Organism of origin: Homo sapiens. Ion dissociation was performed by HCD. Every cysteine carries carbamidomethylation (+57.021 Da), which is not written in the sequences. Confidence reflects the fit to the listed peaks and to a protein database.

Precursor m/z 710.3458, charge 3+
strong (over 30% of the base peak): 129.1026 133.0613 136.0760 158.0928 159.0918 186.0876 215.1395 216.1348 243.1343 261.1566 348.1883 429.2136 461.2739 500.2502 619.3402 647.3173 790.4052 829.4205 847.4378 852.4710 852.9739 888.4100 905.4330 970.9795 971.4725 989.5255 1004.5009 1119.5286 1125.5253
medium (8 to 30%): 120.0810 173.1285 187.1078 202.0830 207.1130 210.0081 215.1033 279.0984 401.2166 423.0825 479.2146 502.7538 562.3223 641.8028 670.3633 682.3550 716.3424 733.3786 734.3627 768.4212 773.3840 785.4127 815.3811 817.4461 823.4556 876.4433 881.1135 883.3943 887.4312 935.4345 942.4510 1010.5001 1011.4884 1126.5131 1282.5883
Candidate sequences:
- LEWAFSLYDVDGNGTISKN (very strong, 99%)
PTMs: none | Formula: C96H141N23O32 | Theoretical neutral mass: 2128.0113 Da | Mass error: +2.0 ppm | Share of listed intensity explained: 64% | Protein match: Recoverin (RCVRN, P35243) | Neutral mass: 2128.016 Da | Order taken from the database: L1-E2, S6-L7
Ion assignments:
| m/z | ion |
|---|---|
| 133.0613 | y1 +N |
| 261.1566 | y2 +K |
| 348.1883 | y3 +S |
| 461.2739 | y4 +I |
| 562.3223 | y5 +T |
| 619.3402 | y6 +G |
| 733.3786 | y7 +N |
| 790.4052 | y8 +G |
| 905.4330 | y9 +D |
| 1004.5009 | y10 +V |
| 502.7538 | y10^2 |
| 1119.5286 | y11 +D |
| 1282.5883 | y12 +Y |
| 641.8028 | y12^2 |
| 815.3811 | y15^2 +FSL |
| 243.1343 | b2 +LE |
| 429.2136 | b3 +W |
| 500.2502 | b4 +A |
| 647.3173 | b5 +F |
| 847.4378 | b7 +SL |
| 1010.5001 | b8 +Y |
| 1125.5253 | b9 +D |
| 773.3840 | y8-NH3 |
| 887.4312 | y9-H2O |
| 888.4100 | y9-NH3 |
| 935.4345 | y17-NH3^2 |
| 716.3424 | b6-H2O |
| 829.4205 | b7-H2O |
| 215.1395 | a2 |
| 401.2166 | a3 |
| 187.1078 | int DV-CO |
| 215.1033 | int DV |
| 216.1348 | int SK |
| 279.0984 | int YD |
| 479.2146 | int SLYD |
| 120.0810 | immonium F |
| 136.0760 | immonium Y |
| 159.0918 | immonium W |